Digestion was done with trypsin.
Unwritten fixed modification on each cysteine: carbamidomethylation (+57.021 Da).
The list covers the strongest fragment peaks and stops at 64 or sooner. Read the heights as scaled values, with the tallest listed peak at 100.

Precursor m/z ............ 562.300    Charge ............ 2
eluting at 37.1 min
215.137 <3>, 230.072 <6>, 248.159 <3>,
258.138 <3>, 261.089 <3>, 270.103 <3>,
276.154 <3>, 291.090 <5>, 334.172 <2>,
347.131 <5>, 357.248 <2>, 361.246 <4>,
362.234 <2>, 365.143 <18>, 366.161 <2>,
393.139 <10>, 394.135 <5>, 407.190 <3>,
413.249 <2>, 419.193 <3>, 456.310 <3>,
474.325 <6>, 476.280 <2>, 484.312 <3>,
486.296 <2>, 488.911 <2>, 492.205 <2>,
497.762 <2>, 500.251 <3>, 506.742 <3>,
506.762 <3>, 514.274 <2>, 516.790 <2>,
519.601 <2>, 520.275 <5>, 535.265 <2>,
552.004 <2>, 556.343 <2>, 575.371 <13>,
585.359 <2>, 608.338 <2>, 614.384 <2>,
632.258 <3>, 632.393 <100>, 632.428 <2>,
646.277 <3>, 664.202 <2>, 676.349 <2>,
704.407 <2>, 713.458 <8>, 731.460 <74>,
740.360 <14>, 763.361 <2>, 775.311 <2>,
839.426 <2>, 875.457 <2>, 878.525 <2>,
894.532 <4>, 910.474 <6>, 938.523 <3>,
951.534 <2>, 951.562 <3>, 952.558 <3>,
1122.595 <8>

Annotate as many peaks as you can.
{"y2 +TK": 248.159, "y3 +I": 361.246, "y4 +L": 474.325, "y5 +T": 575.371, "y6 +G": 632.393, "y7 +V": 731.460, "y8 +Y": 894.532, "y9 +G": 951.562, "y9^2+": 476.280, "b4": 393.139, "b5 +V": 492.205, "b8 +GTL": 763.361, "y4-H2O": 456.310, "y6-H2O": 614.384, "y7-H2O": 713.458, "b7-H2O": 632.258, "a4": 365.143, "int. TL": 215.137, "y9 13C": 952.558}

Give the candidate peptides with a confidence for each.
DGGYVGTLITK (99%)

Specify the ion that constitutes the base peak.
Peak m/z 632.393 -> y6: the last 6 residues (GTLITK), charge 1+.

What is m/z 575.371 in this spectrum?
m/z 575.371 corresponds to y5, i.e. the last 5 residues (TLITK), charge 1+.

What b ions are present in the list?
b4, b5 and b8.